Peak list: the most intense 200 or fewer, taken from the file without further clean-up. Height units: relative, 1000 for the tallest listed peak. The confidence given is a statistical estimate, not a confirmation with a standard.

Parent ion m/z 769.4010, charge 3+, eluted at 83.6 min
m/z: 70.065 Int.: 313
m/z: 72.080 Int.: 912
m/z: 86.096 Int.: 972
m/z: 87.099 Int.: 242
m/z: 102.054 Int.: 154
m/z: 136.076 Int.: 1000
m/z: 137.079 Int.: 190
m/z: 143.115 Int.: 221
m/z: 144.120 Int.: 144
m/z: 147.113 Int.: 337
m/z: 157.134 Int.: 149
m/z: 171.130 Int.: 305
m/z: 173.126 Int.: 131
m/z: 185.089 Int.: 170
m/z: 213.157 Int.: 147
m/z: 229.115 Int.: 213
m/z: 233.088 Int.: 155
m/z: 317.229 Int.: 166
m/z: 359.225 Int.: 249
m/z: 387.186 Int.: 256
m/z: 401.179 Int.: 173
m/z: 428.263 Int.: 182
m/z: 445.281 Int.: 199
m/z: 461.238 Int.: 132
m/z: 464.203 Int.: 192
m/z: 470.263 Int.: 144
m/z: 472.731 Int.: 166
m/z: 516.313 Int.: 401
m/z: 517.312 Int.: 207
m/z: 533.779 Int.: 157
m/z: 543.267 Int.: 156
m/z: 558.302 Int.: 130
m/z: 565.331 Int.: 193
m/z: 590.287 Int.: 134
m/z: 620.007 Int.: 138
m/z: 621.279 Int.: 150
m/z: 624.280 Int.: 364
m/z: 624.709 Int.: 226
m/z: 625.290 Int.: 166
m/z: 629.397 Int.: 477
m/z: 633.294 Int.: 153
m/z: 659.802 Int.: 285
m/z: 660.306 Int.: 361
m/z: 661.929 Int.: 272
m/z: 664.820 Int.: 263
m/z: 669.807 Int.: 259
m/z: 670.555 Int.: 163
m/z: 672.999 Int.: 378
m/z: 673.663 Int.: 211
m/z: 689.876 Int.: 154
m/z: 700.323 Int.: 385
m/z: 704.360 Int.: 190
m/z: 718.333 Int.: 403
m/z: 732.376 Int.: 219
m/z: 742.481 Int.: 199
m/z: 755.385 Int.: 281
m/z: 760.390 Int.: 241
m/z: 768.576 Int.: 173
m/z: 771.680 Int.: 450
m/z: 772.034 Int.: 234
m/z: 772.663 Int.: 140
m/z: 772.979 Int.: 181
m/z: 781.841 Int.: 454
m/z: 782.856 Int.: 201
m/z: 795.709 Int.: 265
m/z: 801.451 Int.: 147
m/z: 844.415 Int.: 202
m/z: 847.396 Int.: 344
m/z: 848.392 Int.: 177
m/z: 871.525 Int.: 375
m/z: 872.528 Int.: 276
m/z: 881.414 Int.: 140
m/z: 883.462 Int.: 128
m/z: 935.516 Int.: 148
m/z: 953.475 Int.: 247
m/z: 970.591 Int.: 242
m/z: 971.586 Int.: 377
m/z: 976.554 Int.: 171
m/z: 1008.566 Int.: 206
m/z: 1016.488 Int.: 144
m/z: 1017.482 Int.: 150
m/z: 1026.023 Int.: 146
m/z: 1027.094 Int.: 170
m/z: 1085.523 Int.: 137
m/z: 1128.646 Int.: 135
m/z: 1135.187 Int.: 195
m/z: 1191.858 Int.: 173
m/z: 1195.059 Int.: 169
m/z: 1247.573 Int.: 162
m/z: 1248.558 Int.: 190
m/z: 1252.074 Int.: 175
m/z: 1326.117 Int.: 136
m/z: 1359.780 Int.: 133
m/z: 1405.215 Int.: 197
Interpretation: DPSGPFVFPAYSAVELIAQGIK
Assignment confidence: high
Molecular formula: C109H164N24O31 | Precursor mass error: -7.9 ppm | Intensity explained: 34% | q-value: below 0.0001 | Protein: Branched-chain amino acids ABC transporter-periplasmic leucine binding subunit (livK, Q88NR4) | Position in protein: 294-315 | Taxon: Pseudomonas putida | Residues the ladder does not order: D1-V7, P9-A13, Q19-I21
Annotated peaks:
m/z 147.11: y1+
m/z 445.28: y4+
m/z 516.31: y5+
m/z 629.40: y6+
m/z 742.48: y7+
m/z 871.53: y8+
m/z 970.59: y9+
m/z 700.32: b7+
m/z 847.40: b8+
m/z 1247.57: b12-H2O+
m/z 185.09: a2+
m/z 387.19: int(SAVE)
m/z 70.07: immonium P
m/z 72.08: immonium V
m/z 86.10: immonium L/I
m/z 102.05: immonium E
m/z 136.08: immonium Y
m/z 137.08: immonium Y isotope
m/z 517.31: y5+ isotope
m/z 848.39: b8+ isotope
m/z 872.53: y8+ isotope

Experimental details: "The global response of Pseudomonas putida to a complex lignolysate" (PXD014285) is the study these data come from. Species of origin: Pseudomonas putida KT2440. Pseudomonas putida KT2440 was grown on a lignin-derived liquor from sorghum biomass (BCD liquor) and on a model aromatic compound to compare global protein responses. Proteomics of cell pellets was compared across culture conditions and growth times. Recorded for this sample: strain: KT2440; material: cell pellet; time: 10 hours. The peptides result from digestion with trypsin. The data come from 6550 iFunnel Q-TOF LC/MS.